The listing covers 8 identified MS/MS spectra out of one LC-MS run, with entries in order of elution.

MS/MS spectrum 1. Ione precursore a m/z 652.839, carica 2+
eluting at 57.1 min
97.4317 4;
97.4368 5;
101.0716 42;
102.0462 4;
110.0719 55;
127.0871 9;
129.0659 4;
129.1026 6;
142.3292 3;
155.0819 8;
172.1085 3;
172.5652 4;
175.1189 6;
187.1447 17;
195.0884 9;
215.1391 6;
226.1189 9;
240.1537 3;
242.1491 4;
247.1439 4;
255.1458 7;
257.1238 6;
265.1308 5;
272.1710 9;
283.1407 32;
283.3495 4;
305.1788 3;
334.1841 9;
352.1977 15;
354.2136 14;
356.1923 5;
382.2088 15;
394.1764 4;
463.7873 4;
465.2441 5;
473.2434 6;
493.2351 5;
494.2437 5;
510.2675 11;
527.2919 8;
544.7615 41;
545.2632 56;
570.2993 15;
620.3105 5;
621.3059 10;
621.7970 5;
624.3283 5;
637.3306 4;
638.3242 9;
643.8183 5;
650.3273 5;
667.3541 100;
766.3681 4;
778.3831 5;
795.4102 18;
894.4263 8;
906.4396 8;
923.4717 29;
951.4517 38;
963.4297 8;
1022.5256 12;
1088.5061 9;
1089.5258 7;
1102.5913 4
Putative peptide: GPQVQQPPPSNR - confident
Cleavages seen: 9 of 11
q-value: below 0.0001
Protein's organism: Mus musculus
Precursor neutral mass: 1303.663 Da
Stretches of unproven order: P9-N11
Fragment assignments:
y6	667.3541
imm Q	101.0716
b3	283.1407
y8	923.4717
y7	795.4102
b4	382.2088
y5	570.2993
a4	354.2136
y9	1022.5256
b5	510.2675
b6-NH3	621.3059
b6	638.3242
internal PQ	226.1189
y6²⁺	334.1841
a2	127.0871
b2	155.0819
y8-NH3	906.4396
a3	255.1458
y1	175.1189
internal QQ	257.1238
y4	473.2434
y11²⁺	624.3283
b6-H2O	620.3105
b5-NH3	493.2351
y6-NH3	650.3273
b3-H2O	265.1308
y7-NH3	778.3831
internal QVQ	356.1923

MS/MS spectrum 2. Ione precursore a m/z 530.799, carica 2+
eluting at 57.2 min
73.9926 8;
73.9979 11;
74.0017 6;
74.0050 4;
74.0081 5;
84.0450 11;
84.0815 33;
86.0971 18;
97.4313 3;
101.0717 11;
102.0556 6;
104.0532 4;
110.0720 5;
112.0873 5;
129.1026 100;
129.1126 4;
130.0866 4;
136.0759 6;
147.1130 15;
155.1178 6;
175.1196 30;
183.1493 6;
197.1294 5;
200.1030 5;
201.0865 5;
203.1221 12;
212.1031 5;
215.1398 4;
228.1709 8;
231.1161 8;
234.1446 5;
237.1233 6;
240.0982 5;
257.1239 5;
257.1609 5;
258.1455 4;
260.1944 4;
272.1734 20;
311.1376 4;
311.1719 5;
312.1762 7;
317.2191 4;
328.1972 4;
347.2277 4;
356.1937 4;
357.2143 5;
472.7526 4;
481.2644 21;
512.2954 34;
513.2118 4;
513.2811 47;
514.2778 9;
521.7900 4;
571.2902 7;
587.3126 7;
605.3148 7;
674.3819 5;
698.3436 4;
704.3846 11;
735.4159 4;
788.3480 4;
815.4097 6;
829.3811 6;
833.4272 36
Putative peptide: VKEVEELSK - confident
Cleavages seen: 7 of 8
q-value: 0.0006
Protein's organism: Mus musculus
Precursor neutral mass: 1059.583 Da
Stretches of unproven order: none
Fragment assignments:
y1-H2O	129.1026
y7	833.4272
imm K-NH3	84.0815
y8²⁺	481.2644
imm L/I	86.0971
y1	147.1130
y6	704.3846
imm E-H2O	84.0450
b2	228.1709
y5	605.3148
imm E	102.0556
y7-H2O	815.4097
b3	357.2143
y2	234.1446
precursor-H2O²⁺	521.7900
y1-NH3	130.0866
y3	347.2277
y8-NH3²⁺	472.7526

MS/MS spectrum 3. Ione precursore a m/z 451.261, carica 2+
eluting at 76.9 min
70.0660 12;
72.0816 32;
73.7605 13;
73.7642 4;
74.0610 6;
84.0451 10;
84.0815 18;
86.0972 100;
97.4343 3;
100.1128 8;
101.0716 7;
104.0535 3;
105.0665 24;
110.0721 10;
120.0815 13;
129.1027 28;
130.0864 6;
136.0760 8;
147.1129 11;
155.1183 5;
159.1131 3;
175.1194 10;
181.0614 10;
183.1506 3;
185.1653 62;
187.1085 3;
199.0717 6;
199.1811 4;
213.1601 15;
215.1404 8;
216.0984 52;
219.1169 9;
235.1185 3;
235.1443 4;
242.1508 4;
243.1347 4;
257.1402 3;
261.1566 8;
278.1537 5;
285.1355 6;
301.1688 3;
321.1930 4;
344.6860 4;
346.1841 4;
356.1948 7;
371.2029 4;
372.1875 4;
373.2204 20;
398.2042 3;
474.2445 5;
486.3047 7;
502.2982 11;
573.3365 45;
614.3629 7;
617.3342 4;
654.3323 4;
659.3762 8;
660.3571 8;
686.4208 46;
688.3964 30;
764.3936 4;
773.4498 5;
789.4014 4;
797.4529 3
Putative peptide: SQISIPTR - confident
Cleavages seen: 5 of 7
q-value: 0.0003
Protein's organism: Mus musculus
Precursor neutral mass: 900.507 Da
Stretches of unproven order: S1-Q2, P6-T7
Fragment assignments:
imm L/I	86.0972
b2	216.0984
y6	686.4208
y5	573.3365
y3	373.2204
imm P	70.0660
y1	175.1194
imm Q-NH3	84.0451
y3-NH3	356.1948
imm Q	101.0716
y4	486.3047
b2-NH3	199.0717
imm T	74.0610
y4-NH3²⁺	235.1443
internal QI	242.1508
b4-H2O	398.2042
y7-NH3	797.4529

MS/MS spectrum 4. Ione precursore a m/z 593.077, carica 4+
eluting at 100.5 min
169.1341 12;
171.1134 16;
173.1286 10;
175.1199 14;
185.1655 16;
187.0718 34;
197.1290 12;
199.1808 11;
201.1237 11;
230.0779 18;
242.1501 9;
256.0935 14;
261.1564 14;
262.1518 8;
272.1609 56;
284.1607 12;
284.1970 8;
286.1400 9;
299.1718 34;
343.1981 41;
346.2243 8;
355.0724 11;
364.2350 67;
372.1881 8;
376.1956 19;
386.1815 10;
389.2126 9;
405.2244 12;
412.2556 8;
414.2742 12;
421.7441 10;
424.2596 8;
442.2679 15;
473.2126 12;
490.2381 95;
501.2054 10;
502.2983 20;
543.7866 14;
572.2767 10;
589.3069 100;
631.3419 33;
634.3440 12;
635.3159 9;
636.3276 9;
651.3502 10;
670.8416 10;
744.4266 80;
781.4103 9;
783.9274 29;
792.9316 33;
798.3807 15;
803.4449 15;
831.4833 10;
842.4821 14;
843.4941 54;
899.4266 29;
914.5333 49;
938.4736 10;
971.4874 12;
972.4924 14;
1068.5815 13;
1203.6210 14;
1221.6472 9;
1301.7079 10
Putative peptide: LIHPIDNITFHPVSPVVNNSR - probable
Cleavages seen: 9 of 20
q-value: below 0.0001
Protein's organism: Mus musculus
Precursor neutral mass: 2368.279 Da
Stretches of unproven order: L1-H3, P4-N7, I8-H11, P12-S14, P15-V16
Fragment assignments:
y5	589.3069
y4	490.2381
b3	364.2350
b14²⁺	792.9316
y14²⁺	783.9274
y3	376.1956
b7	803.4449
y1	175.1199
y10	1068.5815
y4-NH3	473.2126
internal PVS	284.1607
a2	199.1808
internal TFH	386.1815
y5-NH3	572.2767
b11²⁺	651.3502
b11	1301.7079
y2	262.1518
b3-H2O	346.2243
Another precursor seems to contribute: TGLAVLELQNK, 2+, precursor 593.35. Ions: y2 261.1564, b3 272.1609, b4 343.1981, y3 389.2126, b5 442.2679, y4 502.2983, y5 631.3419, y6 744.4266, y7 843.4941, y8 914.5333

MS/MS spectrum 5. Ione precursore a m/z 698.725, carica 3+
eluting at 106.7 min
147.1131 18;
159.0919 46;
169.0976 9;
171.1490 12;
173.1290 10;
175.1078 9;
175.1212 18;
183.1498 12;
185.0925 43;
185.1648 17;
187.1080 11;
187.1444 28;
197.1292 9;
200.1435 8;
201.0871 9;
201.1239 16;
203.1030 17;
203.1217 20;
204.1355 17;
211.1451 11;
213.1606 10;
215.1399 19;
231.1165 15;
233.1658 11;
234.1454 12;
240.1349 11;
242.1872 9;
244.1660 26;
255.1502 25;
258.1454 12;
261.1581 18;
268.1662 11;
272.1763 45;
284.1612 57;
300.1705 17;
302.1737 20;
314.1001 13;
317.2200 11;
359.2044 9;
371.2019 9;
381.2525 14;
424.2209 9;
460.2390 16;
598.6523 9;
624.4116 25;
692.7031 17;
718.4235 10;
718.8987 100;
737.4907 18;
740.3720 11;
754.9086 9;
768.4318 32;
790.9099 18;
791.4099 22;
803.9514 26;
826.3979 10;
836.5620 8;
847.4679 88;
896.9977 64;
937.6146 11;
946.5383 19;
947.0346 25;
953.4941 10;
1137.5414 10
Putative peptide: TTVVSAVPVMPRPPMASVVR - probable
Cleavages seen: 7 of 19
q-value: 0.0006
Protein's organism: Mus musculus
Precursor neutral mass: 2093.153 Da
Stretches of unproven order: P8-V19
Fragment assignments:
y13²⁺	718.8987
y16²⁺	847.4679
y17²⁺	896.9977
b3-H2O	284.1612
b2-H2O	185.0925
y14²⁺	768.4318
y15²⁺	803.9514
y18²⁺ 13C	947.0346
b3	302.1737
y18²⁺	946.5383
y1	175.1212
b2	203.1030
internal VSA	258.1454
internal AVP	268.1662
internal VSA-H2O	240.1349
a2	175.1078
Another precursor seems to contribute: DSEQTVIPAVIPK, 2+, precursor 698.89. Ions: y1 147.1131, y2 244.1660, y6 624.4116, y7 737.4907, y8 836.5620, y9 937.6146

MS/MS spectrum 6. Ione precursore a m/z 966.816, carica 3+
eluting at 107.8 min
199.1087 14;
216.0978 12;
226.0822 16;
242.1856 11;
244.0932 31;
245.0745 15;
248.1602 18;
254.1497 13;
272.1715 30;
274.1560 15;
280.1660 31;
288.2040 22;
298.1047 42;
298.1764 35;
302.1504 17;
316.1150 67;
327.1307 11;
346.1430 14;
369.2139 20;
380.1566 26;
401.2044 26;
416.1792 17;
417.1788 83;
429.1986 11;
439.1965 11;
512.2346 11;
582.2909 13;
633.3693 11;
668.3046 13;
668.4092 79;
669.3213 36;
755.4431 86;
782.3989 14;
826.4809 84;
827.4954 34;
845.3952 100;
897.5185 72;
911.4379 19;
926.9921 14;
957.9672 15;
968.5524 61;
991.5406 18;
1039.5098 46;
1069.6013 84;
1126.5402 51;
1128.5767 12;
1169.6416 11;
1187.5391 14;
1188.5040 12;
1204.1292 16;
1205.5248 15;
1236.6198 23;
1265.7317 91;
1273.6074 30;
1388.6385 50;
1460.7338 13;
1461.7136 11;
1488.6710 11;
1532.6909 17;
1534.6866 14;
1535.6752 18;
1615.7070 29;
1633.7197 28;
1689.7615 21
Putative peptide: EADLPM(ox)TAASHSSAFTPVTAAASPVSLPR - probable
Cleavages seen: 10 of 28
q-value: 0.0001
Protein's organism: Mus musculus
Precursor neutral mass: 2897.426 Da
Stretches of unproven order: E1-D3, P5-T16, P17-V18, P24-L27, P28-R29
Fragment assignments:
y13	1265.7317
y7	755.4431
y8	826.4809
y11	1069.6013
internal PM(ox)TA	417.1788
y6	668.4092
y9	897.5185
b3	316.1150
y10	968.5524
b3-H2O	298.1047
internal TPV	298.1764
internal TPV-H2O	280.1660
y2	272.1715
b16-H2O	1615.7070
b16	1633.7197
a4	401.2044
internal PVTA	369.2139
internal TP	199.1087
internal PM(ox)T	346.1430
b4	429.1986
y13²⁺	633.3693

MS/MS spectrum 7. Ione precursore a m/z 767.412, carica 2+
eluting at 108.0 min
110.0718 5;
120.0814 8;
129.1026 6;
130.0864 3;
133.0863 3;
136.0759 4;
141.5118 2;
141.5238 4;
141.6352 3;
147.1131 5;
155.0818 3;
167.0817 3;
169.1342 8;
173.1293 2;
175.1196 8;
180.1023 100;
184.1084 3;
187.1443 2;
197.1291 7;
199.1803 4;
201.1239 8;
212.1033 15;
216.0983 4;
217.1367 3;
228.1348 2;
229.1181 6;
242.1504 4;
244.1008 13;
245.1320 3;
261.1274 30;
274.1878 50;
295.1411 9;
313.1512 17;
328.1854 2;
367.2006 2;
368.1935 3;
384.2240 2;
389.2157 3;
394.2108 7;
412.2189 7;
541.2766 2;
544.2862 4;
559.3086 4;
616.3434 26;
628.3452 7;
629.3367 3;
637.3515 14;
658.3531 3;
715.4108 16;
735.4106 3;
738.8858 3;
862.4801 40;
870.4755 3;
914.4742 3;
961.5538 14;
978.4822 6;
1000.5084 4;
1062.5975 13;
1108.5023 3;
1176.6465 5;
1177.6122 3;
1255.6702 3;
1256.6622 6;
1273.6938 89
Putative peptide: IM(ox)PNTVFVGGIDVR - confident
Cleavages seen: 10 of 13
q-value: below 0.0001
Protein's organism: Mus musculus
Precursor neutral mass: 1532.809 Da
Stretches of unproven order: I1-M2, G9-I11
Fragment assignments:
y12	1273.6938
y2	274.1878
y8	862.4801
b2	261.1274
y6	616.3434
internal PNT	313.1512
y7	715.4108
internal PN	212.1033
y12²⁺	637.3515
y9	961.5538
y10	1062.5975
internal PNT-H2O	295.1411
y1	175.1196
imm F	120.0814
internal TV	201.1239
y12-H2O²⁺	628.3452
internal PNTV	412.2189
b2-CH4SO	197.1291
y12-NH3	1256.6622
internal ID	229.1181
y11	1176.6465
internal NT	216.0983
internal PN-CO	184.1084
precursor-CH4SO²⁺	735.4106
internal PNTVFV	658.3531
y3	389.2157
internal IDV	328.1854
internal GGI	228.1348
internal TV-CO	173.1293

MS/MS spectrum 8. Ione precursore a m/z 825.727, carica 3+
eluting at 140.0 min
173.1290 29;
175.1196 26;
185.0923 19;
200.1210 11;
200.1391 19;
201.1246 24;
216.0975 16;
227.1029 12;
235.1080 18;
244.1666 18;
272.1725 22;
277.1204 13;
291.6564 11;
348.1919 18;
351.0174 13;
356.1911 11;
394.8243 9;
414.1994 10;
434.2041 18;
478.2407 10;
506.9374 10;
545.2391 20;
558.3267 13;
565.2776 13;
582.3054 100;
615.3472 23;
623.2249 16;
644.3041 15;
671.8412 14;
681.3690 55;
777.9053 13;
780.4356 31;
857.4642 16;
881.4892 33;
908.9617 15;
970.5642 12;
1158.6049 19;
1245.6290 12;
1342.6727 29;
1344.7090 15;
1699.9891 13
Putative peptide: EDGSFSFYSLPSGGYTVVPFYR - probable
Cleavages seen: 9 of 21
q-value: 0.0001
Protein's organism: Mus musculus
Precursor neutral mass: 2474.159 Da
Stretches of unproven order: E1-S6, F7-L10, G13-Y15, P19-Y21
Fragment assignments:
y4	582.3054
y5	681.3690
y7	881.4892
y6	780.4356
internal SL-CO	173.1290
y12	1342.6727
y1	175.1196
internal SL	201.1246
internal FSFY	545.2391
y10	1158.6049
internal PS	185.0923
internal SF	235.1080
b6	623.2249
y12²⁺	671.8412
y4-NH3	565.2776
y11	1245.6290
y4²⁺	291.6564

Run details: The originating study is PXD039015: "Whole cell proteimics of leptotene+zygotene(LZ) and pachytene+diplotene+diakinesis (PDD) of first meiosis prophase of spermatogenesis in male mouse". The sample under study is from Mus musculus. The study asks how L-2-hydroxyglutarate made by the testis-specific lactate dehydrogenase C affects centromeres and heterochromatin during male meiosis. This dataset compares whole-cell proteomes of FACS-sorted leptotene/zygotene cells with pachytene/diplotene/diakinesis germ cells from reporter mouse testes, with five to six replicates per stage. Protease used: trypsin. Instrument used: Q Exactive Plus. Fragmentation used: HCD.